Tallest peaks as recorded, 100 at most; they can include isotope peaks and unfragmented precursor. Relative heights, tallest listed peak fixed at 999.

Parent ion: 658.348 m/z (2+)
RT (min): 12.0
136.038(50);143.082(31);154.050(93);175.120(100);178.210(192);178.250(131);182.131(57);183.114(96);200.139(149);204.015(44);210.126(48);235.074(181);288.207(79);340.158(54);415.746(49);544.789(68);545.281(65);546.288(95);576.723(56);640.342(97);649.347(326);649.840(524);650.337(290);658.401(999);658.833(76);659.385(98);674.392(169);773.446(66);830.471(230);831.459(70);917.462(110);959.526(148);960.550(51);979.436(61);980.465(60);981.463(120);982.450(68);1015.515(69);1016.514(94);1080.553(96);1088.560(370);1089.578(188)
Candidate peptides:
* QVEEGVKEELR - high
Modifications: none | Chemical formula: C55H94N16O21 | Calculated mass: 1314.6779 Da | Order not fixed by the main ion series: Q1-V2
Assignments: 175.120 -> y1 | 288.207 -> y2 | 546.288 -> y4 | 674.392 -> y5 | 773.446 -> y6 | 830.471 -> y7 | 415.746 -> y7++ | 959.526 -> y8 | 1088.560 -> y9 | 544.789 -> y9++ | 210.126 -> b2-H2O | 340.158 -> b3-NH3 | 200.139 -> a2 | 649.347 -> prec-H2O++ | 649.840 -> prec-NH3++ | 650.337 -> prec-NH3++ M+1

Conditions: Organism(s): Pyropia haitanensis. Sample conditions: material: thalli; treatment: hydrated (control). Enzyme used for proteolysis: trypsin. The peptide ions were fragmented by HCD; the mass spectrometer was Orbitrap Fusion Lumos.